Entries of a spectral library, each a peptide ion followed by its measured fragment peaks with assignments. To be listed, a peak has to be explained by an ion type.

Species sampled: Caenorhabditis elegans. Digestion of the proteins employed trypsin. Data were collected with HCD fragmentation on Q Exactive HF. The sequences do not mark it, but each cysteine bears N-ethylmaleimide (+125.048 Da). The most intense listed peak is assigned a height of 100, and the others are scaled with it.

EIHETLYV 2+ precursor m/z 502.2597
72.081 58 Imm-V
84.045 5 Imm-E-H2O
86.097 100 Imm-L/I
110.072 13 Imm-H
118.087 37 y1
136.076 82 Imm-Y
281.150 12 y2
380.193 7 b3
509.236 6 b4
592.273 17 b5-H2O
610.283 13 b5
705.356 16 b6-H2O
723.368 10 b6
Posterior probability: 0.99

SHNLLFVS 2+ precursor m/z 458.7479
72.081 100 Imm-V
86.097 83 Imm-L/I
106.050 23 y1
110.072 5 Imm-H
120.081 37 Imm-F
205.118 8 y2
225.098 8 b2
339.141 7 b3
452.225 15 b4
565.310 19 b5
712.378 14 b6
Posterior probability: 0.99